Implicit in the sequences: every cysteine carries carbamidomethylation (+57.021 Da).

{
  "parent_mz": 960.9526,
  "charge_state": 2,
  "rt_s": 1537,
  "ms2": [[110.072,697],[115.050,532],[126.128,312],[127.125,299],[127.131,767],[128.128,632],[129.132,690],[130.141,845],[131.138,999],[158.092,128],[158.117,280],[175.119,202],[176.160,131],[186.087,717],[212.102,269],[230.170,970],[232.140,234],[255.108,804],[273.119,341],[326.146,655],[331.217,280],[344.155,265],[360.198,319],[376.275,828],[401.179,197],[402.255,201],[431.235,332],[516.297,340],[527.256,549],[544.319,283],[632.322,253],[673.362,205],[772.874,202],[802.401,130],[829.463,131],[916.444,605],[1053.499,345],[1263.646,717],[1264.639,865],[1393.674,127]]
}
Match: (+43.01)-AASAGQEPLHNEELAGAGR
Confidence in the match: 0.90
Mods: carbamylation on the N-terminus
Formula: C78H125N27O30
Error: -9.3 ppm
Explained intensity: 53%
Bonds covered: 15 of 18
Protein: DDRGK domain-containing protein 1 (DDRGK1, Q96HY6)
Location: 28-46
Residues the ladder does not order: Q6-E7, P8-L9, G16-A17
Assignments:
y1: 175.119
y2: 232.140
y4: 360.198
y5: 431.235
y6: 544.319
y7: 673.362
y8: 802.401
y9: 916.444
y10: 1053.499
y10++: 527.256
y12: 1263.646
y12++: 632.322
b1: 115.050
b2: 186.087
b3: 273.119
b4: 344.155
b5: 401.179
b3-H2O: 255.108
b4-H2O: 326.146
a2: 158.092
imm H: 110.072
y12 M+1: 1264.639

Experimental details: Sampled organism(s): Homo sapiens. Human lung cancer cell line U1810 was transfected with a miR-372-3p mimic (AAGUGC seed motif) or a control siRNA, in biological triplicate. Proteome changes were measured by TMT-10plex labelling with HiRIEF fractionation to find targets of AAGUGC-microRNAs. Experimental condition: strain: U1810; material: lung cancer cell line cells; time: 32 h after transfection; method: TMT-10plex, HiRIEF, Q Exactive. The peptides result from digestion with trypsin. Tandem mass spectra were obtained by HCD.